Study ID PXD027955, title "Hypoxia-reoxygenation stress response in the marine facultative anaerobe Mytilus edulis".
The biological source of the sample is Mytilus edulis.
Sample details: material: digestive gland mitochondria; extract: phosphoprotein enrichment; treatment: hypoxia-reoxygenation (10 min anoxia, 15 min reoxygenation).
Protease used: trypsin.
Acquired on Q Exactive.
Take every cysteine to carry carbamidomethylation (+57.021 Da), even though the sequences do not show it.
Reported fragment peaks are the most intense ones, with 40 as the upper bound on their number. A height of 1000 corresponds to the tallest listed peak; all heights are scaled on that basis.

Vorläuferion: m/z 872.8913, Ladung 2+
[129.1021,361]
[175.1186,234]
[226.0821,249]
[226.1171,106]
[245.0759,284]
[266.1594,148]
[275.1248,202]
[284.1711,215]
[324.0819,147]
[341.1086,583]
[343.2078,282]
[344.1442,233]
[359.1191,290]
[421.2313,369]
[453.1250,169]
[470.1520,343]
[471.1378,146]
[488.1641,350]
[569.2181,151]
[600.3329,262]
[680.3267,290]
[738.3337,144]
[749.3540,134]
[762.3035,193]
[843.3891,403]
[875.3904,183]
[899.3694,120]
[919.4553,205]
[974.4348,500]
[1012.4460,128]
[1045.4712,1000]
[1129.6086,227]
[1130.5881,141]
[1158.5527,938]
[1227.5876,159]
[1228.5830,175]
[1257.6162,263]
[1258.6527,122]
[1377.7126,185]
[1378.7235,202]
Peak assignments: 129.1021 y1-H2O, 226.0821 b2-H2O, 245.0759 DE internal, 266.1594 y2-H2O, 275.1248 HH internal, 284.1711 y2, 341.1086 b3-H2O, 344.1442 DEV internal, 359.1191 b3, 421.2313 y3, 470.1520 b4-H2O, 471.1378 b4-NH3, 488.1641 b4, 569.2181 b5-H2O, 680.3267 y5, 843.3891 y6, 974.4348 y7, 1045.4712 y8, 1158.5527 y9, 1257.6162 y10
Possible sequences:
* ENDEVIAMYCVHHK, probability 0.99
Modifications: only the fixed ones
Molecular formula: C74H113N21O24S2
Monoisotopic mass: 1743.7709 Da
Precursor error: -1.6 ppm
Intensity explained: 68%
Cleavages seen: 9 of 13
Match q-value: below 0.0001
Taxon: Mytilus edulis
Residues whose order the peaks leave open: E1-D3, C10-V11, H13-K14